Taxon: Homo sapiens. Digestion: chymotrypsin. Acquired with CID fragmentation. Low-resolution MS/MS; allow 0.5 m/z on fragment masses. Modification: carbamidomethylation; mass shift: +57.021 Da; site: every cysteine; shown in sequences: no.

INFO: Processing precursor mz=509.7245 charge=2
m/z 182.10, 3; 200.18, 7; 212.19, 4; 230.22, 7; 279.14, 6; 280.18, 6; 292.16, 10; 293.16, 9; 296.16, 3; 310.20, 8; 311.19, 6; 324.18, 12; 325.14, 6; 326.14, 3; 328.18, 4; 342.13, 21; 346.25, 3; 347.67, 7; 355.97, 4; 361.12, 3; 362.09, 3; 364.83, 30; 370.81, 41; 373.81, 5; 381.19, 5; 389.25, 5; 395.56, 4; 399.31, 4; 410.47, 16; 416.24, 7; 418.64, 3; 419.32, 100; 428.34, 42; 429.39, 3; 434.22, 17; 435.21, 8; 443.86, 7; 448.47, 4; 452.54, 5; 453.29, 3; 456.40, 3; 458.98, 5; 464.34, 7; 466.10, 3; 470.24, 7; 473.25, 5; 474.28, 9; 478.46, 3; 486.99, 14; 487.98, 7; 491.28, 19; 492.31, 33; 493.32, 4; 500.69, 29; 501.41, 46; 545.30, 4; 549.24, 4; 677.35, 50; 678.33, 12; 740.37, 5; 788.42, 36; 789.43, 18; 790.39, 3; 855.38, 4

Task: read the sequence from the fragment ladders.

The neutral mass is 1017.434 Da for the 2+ precursor at m/z 509.7245.

Reading from the C-terminal end, the y series starts at water plus a proton (19.018):
y1 182.10: +163.08 = Y
y2 342.13: +160.03 = C(+57.02)
y3 470.24: +128.11 = K/Q
y5 740.37: +270.13 = maybe N + R; order not shown
y6 855.38: +115.01 = D
Interval from the last y ion to the full peptide (MH+): 163.06 = Y

b ladder from the N-terminus, baseline proton = 1.007:
b2 279.14: +278.13 = maybe D + Y, or F + M, or M + M(+15.99); order not shown
b4 549.24: +270.10 = maybe N + R; order not shown
b5 677.35: +128.11 = K/Q
MH+ minus water minus the last b ion: 323.08 = maybe C(+57.02) + Y, or H + W; order not shown

From these steps alone: YD[270.10 Da](K/Q)CY.

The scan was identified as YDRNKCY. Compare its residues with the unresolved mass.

The gap of 270.10 is RN, calculated 270.144.
Calculated mass 1017.434 Da; observed 1017.434 Da.

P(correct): 0.99
Annotation:
y1: 182.10
y2: 342.13
y3: 470.24
y5: 740.37
y5^2: 370.81
y6: 855.38
y6^2: 428.34
b2: 279.14
b4: 549.24
b5: 677.35
y2-H2O: 324.18
y3-NH3: 453.29
b6^2 or y6-H2O^2: 419.32
precursor-H2O^2: 500.69
b5 isotope: 678.33